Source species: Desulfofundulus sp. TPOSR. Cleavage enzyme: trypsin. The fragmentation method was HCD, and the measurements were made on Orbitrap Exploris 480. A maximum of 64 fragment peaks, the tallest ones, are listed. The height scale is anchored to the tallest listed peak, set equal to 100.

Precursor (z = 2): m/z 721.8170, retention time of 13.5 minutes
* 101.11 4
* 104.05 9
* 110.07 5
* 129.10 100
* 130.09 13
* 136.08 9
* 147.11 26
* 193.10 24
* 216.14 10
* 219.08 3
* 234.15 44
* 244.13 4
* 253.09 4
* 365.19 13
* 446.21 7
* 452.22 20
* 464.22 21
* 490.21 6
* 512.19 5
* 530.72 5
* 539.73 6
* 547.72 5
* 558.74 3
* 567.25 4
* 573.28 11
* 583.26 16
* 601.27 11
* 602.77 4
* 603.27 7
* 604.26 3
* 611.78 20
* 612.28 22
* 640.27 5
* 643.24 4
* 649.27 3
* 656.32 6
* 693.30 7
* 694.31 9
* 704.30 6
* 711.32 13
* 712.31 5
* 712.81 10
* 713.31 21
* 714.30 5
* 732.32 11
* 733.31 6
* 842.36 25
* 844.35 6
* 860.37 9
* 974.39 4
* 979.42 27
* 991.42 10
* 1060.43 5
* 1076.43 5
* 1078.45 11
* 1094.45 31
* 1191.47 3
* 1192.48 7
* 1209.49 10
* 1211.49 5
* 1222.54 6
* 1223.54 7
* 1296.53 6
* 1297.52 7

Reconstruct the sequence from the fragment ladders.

The neutral mass is 1441.619 Da for the 2+ precursor at m/z 721.8170.

y ions: C-terminus first, starting mass water plus a proton (19.018):
y1 147.11: +128.09 = K
y2 234.15: +87.04 = S
y3 365.19: +131.04 = M
y4 452.22: +87.03 = S
y5 583.26: +131.04 = M
y6 711.32: +128.06 = Q
y7 842.36: +131.04 = M
y8 979.42: +137.06 = H
y9 1094.45: +115.03 = D
y10 1222.54: +128.09 = K
The last y ion falls 220.09 short of MH+, which corresponds to possibly G + Y (order not shown)

Beginning at a proton (1.007), read the b ions from the N-terminus:
b(n) 464.22: +463.21 = a gap (residues unknown)
b(n) 601.27: +137.05 = H
b(n) 732.32: +131.05 = M
b(n) 860.37: +128.05 = Q
b(n) 991.42: +131.05 = M
b(n) 1078.45: +87.03 = S
b(n) 1209.49: +131.04 = M
b(n) 1296.53: +87.04 = S
From: last b ion; to: whole peptide (MH+ - H2O); difference: 128.09 = K

Partial sequence: [220.09]KDHMQMSMSK.

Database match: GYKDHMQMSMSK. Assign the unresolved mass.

220.09 Da is GY, whose residues add up to 220.085.
Calculated mass 1441.615 Da; observed 1441.619 Da.

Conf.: very high
Fragment ions: 147.11 is y1, 234.15 is y2, 365.19 is y3, 452.22 is y4, 583.26 is y5, 711.32 is y6, 842.36 is y7, 979.42 is y8, 490.21 is y8²⁺, 1094.45 is y9, 547.72 is y9²⁺, 1222.54 is y10, 611.78 is y10²⁺, 693.30 is y11²⁺, 464.22 is b4, 601.27 is b5, 732.32 is b6, 860.37 is b7, 991.42 is b8, 1078.45 is b9, 539.73 is b9²⁺, 1209.49 is b10, 1296.53 is b11, 129.10 is y1-H2O, 130.09 is y1-NH3, 216.14 is y2-H2O, 1076.43 is y9-H2O, 602.77 is y10-H2O²⁺, 446.21 is b4-H2O, 714.30 is b6-H2O, 974.39 is b8-NH3, 1060.43 is b9-H2O, 530.72 is b9-H2O²⁺, 1191.47 is b10-H2O, 193.10 is a2, 573.28 is a5, 712.81 is p-H2O²⁺, 219.08 is MS internal, 244.13 is KD internal, 253.09 is DH internal, 512.19 is DHMQ internal, 101.11 is K immonium, 104.05 is M immonium, 110.07 is H immonium, 136.08 is Y immonium, 612.28 is y10²⁺ isotope, 1223.54 is y10 isotope